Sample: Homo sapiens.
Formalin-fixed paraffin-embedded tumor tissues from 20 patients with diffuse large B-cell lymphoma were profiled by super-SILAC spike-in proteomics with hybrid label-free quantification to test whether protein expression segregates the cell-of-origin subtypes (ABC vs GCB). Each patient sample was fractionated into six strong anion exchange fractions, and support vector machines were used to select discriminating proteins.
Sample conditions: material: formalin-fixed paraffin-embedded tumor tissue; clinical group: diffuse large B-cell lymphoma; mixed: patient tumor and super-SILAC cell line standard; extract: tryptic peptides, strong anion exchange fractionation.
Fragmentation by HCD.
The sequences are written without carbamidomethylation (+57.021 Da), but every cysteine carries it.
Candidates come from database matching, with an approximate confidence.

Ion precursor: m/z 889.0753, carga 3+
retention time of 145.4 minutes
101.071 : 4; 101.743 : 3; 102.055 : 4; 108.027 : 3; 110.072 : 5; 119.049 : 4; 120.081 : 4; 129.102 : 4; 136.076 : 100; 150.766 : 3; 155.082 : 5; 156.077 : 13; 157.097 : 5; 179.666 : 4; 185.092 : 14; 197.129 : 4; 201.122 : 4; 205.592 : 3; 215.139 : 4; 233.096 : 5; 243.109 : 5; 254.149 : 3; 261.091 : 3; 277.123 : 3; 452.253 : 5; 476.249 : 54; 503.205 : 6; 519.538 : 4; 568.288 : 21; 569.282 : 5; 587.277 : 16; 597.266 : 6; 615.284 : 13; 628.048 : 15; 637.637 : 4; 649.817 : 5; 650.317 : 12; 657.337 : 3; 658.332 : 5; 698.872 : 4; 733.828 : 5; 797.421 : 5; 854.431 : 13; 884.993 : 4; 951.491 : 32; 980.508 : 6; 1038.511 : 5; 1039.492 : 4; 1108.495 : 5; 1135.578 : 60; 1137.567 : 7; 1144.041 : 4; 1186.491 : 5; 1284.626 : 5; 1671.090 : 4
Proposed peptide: EMPTGVSSQAESYYPSPGPISSGLSH
Confidence in the match: fairly high, 90%
Elemental formula: C115H173N29O42S | Mass error: +1.0 ppm | Explained intensity: 75% | Cleavages seen: 11 of 25 | From protein: Proto-oncogene c-Rel (REL, Q04864) | Location: 375-400 | Organism: Homo sapiens | Observed mass: 2664.204 Da | Order not shown by the fragments: E1-M2, P3-V6, S7-Y13, P19-I20, S21-L24
Assignments:
136.076,imm. Y
1135.578,y12
476.249,y10²⁺
951.491,y10
568.288,y12²⁺
587.277,y6
185.092,int PS
615.284,b6
854.431,y9
156.077,y1
597.266,b6-H2O
243.109,y2
1186.491,b12-H2O
797.421,y8
452.253,int PGPIS
1038.511,y11
157.097,int GV
233.096,a2
110.072,imm. H
155.082,int PG
649.817,y13²⁺
101.071,imm. Q
129.102,int GV-CO
201.122,int IS
102.055,a1
261.091,b2